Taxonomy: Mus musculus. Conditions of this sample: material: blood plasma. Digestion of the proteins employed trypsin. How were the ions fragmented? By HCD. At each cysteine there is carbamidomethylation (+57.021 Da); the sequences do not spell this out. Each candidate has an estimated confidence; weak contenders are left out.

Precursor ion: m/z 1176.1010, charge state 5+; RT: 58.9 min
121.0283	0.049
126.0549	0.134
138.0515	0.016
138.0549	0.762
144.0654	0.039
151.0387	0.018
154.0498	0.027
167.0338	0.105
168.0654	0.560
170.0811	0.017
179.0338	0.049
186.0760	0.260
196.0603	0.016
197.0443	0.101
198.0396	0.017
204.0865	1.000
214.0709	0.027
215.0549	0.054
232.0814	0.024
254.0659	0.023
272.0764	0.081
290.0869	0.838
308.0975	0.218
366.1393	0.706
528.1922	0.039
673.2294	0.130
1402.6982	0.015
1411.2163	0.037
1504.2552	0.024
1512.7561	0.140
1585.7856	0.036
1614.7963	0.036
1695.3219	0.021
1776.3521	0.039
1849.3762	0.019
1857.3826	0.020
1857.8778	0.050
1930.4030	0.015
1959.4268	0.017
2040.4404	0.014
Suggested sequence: no peptide assigned
Neutral mass: 5875.469 Da